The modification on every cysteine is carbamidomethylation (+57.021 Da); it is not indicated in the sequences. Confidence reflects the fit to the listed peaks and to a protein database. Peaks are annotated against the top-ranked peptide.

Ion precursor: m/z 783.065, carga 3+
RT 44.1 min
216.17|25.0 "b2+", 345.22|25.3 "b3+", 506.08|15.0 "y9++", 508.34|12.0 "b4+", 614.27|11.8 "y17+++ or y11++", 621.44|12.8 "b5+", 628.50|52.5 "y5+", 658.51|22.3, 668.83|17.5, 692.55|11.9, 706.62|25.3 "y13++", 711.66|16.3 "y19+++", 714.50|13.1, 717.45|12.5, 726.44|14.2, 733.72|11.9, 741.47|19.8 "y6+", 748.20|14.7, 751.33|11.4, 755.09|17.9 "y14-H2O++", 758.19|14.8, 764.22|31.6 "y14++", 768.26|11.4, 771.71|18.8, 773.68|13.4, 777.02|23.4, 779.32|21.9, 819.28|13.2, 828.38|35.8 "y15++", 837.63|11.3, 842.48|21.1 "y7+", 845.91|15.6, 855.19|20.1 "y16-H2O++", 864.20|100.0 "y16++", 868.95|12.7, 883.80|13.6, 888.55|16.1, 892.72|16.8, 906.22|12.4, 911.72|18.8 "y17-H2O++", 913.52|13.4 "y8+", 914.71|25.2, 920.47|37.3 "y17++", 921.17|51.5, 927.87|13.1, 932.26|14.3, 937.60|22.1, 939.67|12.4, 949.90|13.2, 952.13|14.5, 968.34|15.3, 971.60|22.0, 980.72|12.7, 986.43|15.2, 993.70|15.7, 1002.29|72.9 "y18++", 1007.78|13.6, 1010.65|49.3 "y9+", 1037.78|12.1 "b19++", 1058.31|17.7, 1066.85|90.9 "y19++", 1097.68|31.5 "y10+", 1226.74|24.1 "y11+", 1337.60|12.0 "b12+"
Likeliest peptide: SQEYLAEDGKESPATLPKEVR
Est. probability: 99%
Mods: none | Chemical formula: C101H163N27O37 | Calculated monoisotopic mass: 2346.1703 Da | Backbone bonds with an ion: 15 of 20 | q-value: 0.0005 | From protein: Caskin-1 isoform X1 (CASKIN1, A0ABM5EZ74) | Residues: 835-855 | Organism: Pogona vitticeps | Measured neutral mass: 2346.173 Da

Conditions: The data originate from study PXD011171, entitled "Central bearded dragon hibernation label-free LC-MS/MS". Organism: Pogona vitticeps. Cleavage enzyme: trypsin. The data come from Orbitrap Fusion Lumos. Fragment tolerance: 0.5 m/z.